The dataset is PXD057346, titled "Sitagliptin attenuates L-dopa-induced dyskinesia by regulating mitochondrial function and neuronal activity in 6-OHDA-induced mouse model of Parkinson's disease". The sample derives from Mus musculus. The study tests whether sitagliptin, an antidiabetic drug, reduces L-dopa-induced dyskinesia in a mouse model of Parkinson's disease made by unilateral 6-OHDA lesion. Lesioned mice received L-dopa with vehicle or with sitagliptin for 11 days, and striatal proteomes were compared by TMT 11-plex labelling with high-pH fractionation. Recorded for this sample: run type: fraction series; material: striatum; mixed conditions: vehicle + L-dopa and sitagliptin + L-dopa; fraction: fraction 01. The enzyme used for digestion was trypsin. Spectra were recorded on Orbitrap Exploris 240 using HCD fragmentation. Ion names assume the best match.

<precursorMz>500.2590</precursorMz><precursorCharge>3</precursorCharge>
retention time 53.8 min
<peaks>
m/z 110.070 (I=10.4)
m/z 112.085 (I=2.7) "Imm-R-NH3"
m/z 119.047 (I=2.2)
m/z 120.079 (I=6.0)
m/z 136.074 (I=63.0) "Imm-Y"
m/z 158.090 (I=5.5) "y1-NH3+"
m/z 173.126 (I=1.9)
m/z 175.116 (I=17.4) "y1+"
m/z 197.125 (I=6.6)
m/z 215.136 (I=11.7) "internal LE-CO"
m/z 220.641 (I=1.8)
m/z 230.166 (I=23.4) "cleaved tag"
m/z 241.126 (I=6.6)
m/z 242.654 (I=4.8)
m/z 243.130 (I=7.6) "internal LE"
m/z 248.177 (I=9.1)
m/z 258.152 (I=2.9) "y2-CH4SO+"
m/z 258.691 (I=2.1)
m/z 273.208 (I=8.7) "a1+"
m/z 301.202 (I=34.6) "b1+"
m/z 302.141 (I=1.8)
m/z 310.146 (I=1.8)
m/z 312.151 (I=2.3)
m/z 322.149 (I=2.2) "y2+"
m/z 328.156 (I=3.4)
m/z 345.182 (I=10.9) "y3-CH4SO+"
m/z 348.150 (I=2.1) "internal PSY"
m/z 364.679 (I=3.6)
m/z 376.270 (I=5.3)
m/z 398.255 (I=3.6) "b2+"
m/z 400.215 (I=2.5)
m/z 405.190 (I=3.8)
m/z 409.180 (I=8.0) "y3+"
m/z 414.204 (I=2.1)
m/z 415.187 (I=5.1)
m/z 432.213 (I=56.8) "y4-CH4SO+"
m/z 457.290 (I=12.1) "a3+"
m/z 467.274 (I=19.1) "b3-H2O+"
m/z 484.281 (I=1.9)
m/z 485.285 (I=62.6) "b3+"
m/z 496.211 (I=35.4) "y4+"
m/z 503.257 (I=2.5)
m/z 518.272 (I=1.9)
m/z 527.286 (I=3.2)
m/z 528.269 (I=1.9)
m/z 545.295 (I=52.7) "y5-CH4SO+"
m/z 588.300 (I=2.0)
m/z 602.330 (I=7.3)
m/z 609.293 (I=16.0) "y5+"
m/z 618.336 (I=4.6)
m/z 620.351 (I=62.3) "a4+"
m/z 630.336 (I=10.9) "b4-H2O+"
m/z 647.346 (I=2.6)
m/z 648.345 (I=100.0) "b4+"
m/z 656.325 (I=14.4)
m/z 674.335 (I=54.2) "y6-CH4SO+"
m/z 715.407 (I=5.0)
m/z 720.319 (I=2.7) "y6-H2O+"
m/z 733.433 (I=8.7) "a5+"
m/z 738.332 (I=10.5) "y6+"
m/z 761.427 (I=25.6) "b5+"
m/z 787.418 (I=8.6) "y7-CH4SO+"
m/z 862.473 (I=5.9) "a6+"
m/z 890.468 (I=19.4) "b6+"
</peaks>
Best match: (tmt)-APSYLEISSM(ox)R, very high
Chemical formula: C62[13C]4H108N15[15N]O21S; Theoretical neutral mass: 1497.7700 Da; Share of listed intensity explained: 85%; Species: Mus musculus; Neutral mass: 1497.755 Da; Order taken from the database: none